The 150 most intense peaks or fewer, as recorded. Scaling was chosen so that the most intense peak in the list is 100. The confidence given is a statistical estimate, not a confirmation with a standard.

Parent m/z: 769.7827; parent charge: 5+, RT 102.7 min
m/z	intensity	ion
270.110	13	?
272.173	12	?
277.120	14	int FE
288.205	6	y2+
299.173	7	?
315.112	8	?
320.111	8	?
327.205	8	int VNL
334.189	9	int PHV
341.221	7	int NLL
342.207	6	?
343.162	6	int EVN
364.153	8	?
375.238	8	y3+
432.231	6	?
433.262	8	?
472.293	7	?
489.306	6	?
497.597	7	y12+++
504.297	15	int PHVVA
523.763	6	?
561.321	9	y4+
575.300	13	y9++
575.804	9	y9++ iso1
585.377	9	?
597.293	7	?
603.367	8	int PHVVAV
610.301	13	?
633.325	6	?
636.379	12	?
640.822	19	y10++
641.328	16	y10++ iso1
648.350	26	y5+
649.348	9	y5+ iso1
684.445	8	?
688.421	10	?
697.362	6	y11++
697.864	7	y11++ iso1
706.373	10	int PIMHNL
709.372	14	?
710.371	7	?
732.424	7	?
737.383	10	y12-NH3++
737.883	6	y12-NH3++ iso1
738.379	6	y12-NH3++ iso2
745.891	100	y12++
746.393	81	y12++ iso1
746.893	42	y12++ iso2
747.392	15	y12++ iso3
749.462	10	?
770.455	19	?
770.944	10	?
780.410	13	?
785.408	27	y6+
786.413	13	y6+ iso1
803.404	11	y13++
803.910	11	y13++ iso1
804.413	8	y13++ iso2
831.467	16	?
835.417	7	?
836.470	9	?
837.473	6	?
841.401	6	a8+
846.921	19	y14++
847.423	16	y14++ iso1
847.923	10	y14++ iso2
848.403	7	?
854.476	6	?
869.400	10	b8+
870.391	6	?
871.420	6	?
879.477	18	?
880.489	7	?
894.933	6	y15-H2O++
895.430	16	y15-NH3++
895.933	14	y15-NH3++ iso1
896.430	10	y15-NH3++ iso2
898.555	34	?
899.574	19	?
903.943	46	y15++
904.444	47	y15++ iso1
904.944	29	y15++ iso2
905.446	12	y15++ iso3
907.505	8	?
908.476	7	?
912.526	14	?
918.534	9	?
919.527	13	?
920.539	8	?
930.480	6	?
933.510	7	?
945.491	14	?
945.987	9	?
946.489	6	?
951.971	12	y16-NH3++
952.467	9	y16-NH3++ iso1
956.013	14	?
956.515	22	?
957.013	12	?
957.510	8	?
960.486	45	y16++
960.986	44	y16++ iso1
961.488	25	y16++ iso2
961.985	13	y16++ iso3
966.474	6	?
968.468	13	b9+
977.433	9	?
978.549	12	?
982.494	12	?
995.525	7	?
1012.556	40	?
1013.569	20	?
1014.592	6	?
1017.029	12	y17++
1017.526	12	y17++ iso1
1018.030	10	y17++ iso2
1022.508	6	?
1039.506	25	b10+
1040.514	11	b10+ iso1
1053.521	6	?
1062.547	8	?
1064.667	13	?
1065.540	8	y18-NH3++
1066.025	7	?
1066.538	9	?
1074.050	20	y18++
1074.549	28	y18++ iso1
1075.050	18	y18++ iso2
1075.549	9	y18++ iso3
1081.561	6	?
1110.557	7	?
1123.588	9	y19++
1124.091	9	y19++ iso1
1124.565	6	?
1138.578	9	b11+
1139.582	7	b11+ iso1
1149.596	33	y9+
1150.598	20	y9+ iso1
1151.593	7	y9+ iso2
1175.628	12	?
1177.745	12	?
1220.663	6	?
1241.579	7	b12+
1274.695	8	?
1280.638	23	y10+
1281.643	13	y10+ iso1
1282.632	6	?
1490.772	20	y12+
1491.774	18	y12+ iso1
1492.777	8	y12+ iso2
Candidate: GCVFEPHVVAVCAGTEVNLLNSDPIMHNLHSWSIR
Match probability: 99%
Modifications: none
Monoisotopic mass: 3843.8647 Da
Bonds covered: 21 of 34
Observed mass: 3843.877 Da
Residues whose order the peaks leave open: G1-V8, A13-E16, H27-L29, I34-R35

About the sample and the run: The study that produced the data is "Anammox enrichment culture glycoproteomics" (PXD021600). Organisms in this study: Candidatus Kuenenia stuttgartensis and Candidatus Brocadia sapporoensis. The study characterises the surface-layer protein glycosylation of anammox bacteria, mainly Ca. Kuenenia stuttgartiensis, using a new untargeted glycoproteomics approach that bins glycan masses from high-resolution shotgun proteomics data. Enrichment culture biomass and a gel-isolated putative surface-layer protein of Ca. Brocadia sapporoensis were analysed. Sample details: material: enrichment culture biomass. The protein sample was treated with trypsin for digestion. Instrument: Q Exactive; fragmentation: HCD.